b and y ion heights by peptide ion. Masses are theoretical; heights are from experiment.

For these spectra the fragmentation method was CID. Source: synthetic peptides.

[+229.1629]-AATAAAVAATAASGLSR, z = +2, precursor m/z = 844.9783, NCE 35
301.207:23 (b1), 372.244:32 (b2), 432.257:4 (y4), 473.292:33 (b3),
502.280:2 (y11++), 519.289:8 (y5), 537.799:1 (y12++), 544.329:49 (b4),
573.317:3 (y13++), 590.326:10 (y6), 615.366:67 (b5), 659.360:2 (y15++),
661.363:16 (y7), 686.403:100 (b6), 762.410:29 (y8), 785.472:76 (b7),
833.448:33 (y9), 856.509:33 (b8), 904.485:88 (y10), 927.546:24 (b9),
1003.553:57 (y11), 1028.594:15 (b10), 1074.590:57 (y12), 1145.627:59 (y13),
1170.668:9 (b12), 1216.664:41 (y14), 1257.700:2 (b13), 1317.712:38 (y15),
1388.749:34 (y16), 1427.806:3 (b15), 1514.838:7 (b16)

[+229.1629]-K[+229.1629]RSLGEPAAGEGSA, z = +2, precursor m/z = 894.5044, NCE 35
420.173:1 (y5), 491.210:2 (y6), 587.428:6 (b1), 601.294:1 (y13++),
613.885:9 (b7++), 649.403:22 (b8++), 659.299:30 (y8), 684.922:18 (b9++),
713.433:25 (b10++), 743.529:6 (b2), 777.954:100 (b11++), 788.342:2 (y9),
806.465:19 (b12++), 830.561:9 (b3), 845.364:2 (y10), 849.981:38 (b13++),
943.645:5 (b4), 958.448:2 (y11), 1000.667:10 (b5), 1045.480:1 (y12),
1129.709:53 (b6), 1201.581:5 (y13), 1297.799:5 (b8), 1368.836:3 (b9),
1425.858:1 (b10)

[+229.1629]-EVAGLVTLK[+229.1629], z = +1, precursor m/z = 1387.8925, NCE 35
458.281:14 (b2), 489.360:14 (y2), 529.318:19 (b3), 586.340:45 (b4),
590.407:44 (y3), 689.476:24 (y4), 699.424:82 (b5), 798.492:100 (b6),
802.560:9 (y5), 859.581:34 (y6), 899.540:60 (b7), 930.619:34 (y7),
1012.624:31 (b8), 1029.687:53 (y8)

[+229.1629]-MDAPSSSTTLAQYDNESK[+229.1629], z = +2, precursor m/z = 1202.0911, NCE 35
361.211:4 (b1), 376.276:6 (y1), 463.308:20 (y2), 476.238:100 (b2),
547.275:41 (b3), 592.350:8 (y3), 644.328:4 (b4), 706.393:79 (y4),
731.360:7 (b5), 818.392:9 (b6), 821.420:23 (y5), 905.424:11 (b7),
928.957:3 (y15++), 964.476:3 (y16++), 984.484:38 (y6), 1006.471:14 (b8),
1107.519:21 (b9), 1112.542:24 (y7), 1183.579:59 (y8), 1220.603:20 (b10),
1291.640:28 (b11), 1296.663:19 (y9), 1397.711:19 (y10), 1419.699:23 (b12),
1498.759:12 (y11), 1582.762:8 (b13), 1585.791:12 (y12), 1672.823:8 (y13),
1697.789:47 (b14), 1759.855:6 (y14), 1811.832:2 (b15), 1856.907:37 (y15),
1927.945:43 (y16), 1940.875:11 (b16)

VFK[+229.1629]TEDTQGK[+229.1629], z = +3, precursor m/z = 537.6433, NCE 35
217.152:2 (y2++), 247.144:3 (b2), 281.182:9 (y3++), 302.705:2 (b3++),
331.705:7 (y4++), 353.228:1 (b4++), 376.276:14 (y1), 389.219:5 (y5++),
417.750:17 (b5++), 433.297:100 (y2), 453.740:2 (y6++), 475.263:22 (b6++),
504.264:21 (y7++), 525.787:50 (b7++), 561.356:28 (y3), 589.816:30 (b8++),
604.402:16 (b3), 618.327:3 (b9++), 662.403:17 (y4), 682.893:19 (y8++),
705.450:5 (b4), 756.427:1 (y9++), 777.430:25 (y5), 834.492:14 (b5),
906.473:1 (y6), 949.519:10 (b6), 1050.567:4 (b7)

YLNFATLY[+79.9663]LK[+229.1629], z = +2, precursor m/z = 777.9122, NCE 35
277.155:2 (b2), 376.276:67 (y1), 391.198:11 (b3), 473.764:7 (y5++),
489.360:53 (y2), 509.283:2 (y6++), 538.266:9 (b4), 582.817:4 (y7++),
609.303:28 (b5), 639.838:19 (y8++), 696.380:6 (y9++), 710.351:12 (b6),
732.389:97 (y3), 823.435:13 (b7), 845.474:43 (y4), 946.521:100 (y5),
1017.558:34 (y6), 1066.464:21 (b8), 1164.627:11 (y7), 1179.549:37 (b9),
1278.670:2 (y8)

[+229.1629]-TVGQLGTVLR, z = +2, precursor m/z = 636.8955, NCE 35
273.174:4 (y5++), 288.203:7 (y2), 331.218:36 (b1), 387.271:7 (y3),
393.745:7 (y7++), 422.256:4 (y8++), 430.286:29 (b2), 471.790:7 (y9++),
487.308:17 (b3), 488.319:14 (y4), 545.341:31 (y5), 615.366:100 (b4),
658.425:14 (y6), 728.450:29 (b5), 785.472:16 (b6), 786.483:14 (y7),
843.505:69 (y8), 886.520:31 (b7), 942.573:63 (y9), 985.588:40 (b8),
1098.672:59 (b9)

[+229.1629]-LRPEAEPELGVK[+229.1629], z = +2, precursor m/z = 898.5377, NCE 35
343.254:6 (b1), 376.276:40 (y1), 463.269:1 (b6++), 475.344:7 (y2),
499.355:23 (b2), 500.797:4 (y7++), 532.366:25 (y3), 576.317:5 (b8++),
596.408:3 (b3), 632.859:3 (b9++), 645.450:48 (y4), 661.369:11 (b10++),
710.904:6 (b11++), 725.451:37 (b4), 727.414:7 (y11++), 774.492:3 (y5),
796.488:12 (b5), 871.545:100 (y6), 925.530:79 (b6), 1000.588:5 (y7),
1022.583:2 (b7), 1071.625:39 (y8), 1151.626:45 (b8), 1264.710:16 (b9),
1297.720:48 (y10), 1321.731:10 (b10), 1420.800:38 (b11), 1453.821:2 (y11)

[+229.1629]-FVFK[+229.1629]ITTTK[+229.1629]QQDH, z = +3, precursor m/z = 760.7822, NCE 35
377.239:8 (b1), 476.307:15 (b2), 490.820:31 (b4++), 547.362:23 (b5++),
597.886:31 (b6++), 648.410:15 (b7++), 877.563:23 (b9++), 884.479:8 (y5),
903.020:8 (y11++), 941.592:15 (b10++), 952.554:23 (y12++), 985.526:54 (y6),
1005.621:15 (b11++), 1063.135:100 (b12++), 1086.574:8 (y7), 1187.622:8 (y8)

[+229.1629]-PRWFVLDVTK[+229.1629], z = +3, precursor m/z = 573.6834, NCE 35
188.642:1 (y1++), 242.166:4 (b2++), 288.700:1 (y3++), 327.223:2 (b1),
335.205:3 (b3++), 346.213:1 (y4++), 376.276:53 (y1), 402.755:1 (y5++),
408.740:25 (b4++), 452.289:3 (y6++), 458.274:63 (b5++), 477.323:100 (y2),
483.324:14 (b2), 514.816:94 (b6++), 525.823:4 (y7++), 576.392:5 (y3),
618.863:2 (y8++), 621.863:61 (b8++), 669.403:2 (b3), 672.387:19 (b9++),
691.419:54 (y4), 696.914:1 (y9++), 804.503:19 (y5), 816.472:13 (b4),
903.571:3 (y6), 915.540:26 (b5), 1028.624:6 (b6), 1143.651:9 (b7),
1242.720:2 (b8), 1343.767:1 (b9)

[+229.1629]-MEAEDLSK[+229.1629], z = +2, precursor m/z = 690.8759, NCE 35
361.211:13 (b1), 376.276:14 (y1), 463.308:20 (y2), 490.253:33 (b2),
561.290:14 (b3), 576.392:96 (y3), 805.360:100 (b5), 820.461:14 (y5),
891.498:35 (y6), 918.444:15 (b6), 1005.476:9 (b7), 1020.541:24 (y7)

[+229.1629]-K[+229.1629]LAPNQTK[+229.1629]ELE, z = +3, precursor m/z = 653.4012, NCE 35
294.218:29 (b1++), 350.760:51 (b2++), 386.278:100 (b3++), 434.805:5 (b4++),
488.779:5 (y6++), 491.826:34 (b5++), 545.801:5 (y7++), 555.855:39 (b6++),
587.428:20 (b1), 594.327:39 (y8++), 606.379:20 (b7++), 629.846:12 (y9++),
700.512:17 (b2), 747.445:17 (y4), 771.549:61 (b3), 785.008:5 (b8++),
848.493:27 (y5), 849.529:24 (b9++), 906.072:2 (b10++), 976.551:7 (y6),
982.645:5 (b5), 1090.594:5 (y7), 1187.647:41 (y8), 1258.684:5 (y9)

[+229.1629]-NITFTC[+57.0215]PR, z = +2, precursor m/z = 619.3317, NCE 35
175.119:6 (y1), 272.172:24 (y2), 340.663:1 (y5++), 344.213:82 (b1),
391.187:8 (y6++), 432.202:26 (y3), 447.729:3 (y7++), 457.297:51 (b2),
533.250:21 (y4), 558.345:39 (b3), 680.318:34 (y5), 705.413:31 (b4),
781.366:100 (y6), 806.461:48 (b5), 894.450:67 (y7), 966.492:60 (b6),
1063.544:27 (b7)

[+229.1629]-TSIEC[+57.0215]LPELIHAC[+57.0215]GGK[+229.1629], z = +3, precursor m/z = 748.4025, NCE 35
331.218:4 (b1), 376.276:6 (y1), 418.250:3 (b2), 429.726:38 (y6++),
433.297:8 (y2), 486.268:7 (y7++), 490.319:30 (y3), 531.334:6 (b3),
542.810:6 (y8++), 607.332:1 (y9++), 650.349:90 (y4), 655.858:13 (y10++),
660.377:13 (b4), 712.400:8 (y11++), 721.386:100 (y5), 761.910:40 (b11++),
792.415:7 (y12++), 797.429:42 (b12++), 820.407:21 (b5), 856.937:1 (y13++),
858.445:70 (y6), 877.444:19 (b13++), 905.955:7 (b14++), 913.479:3 (y14++),
933.491:67 (b6), 934.466:40 (b15++), 956.995:6 (y15++), 971.529:13 (y7),
1030.544:1 (b7), 1084.614:3 (y8), 1159.587:22 (b8), 1272.671:18 (b9),
1310.709:5 (y10), 1385.755:32 (b10)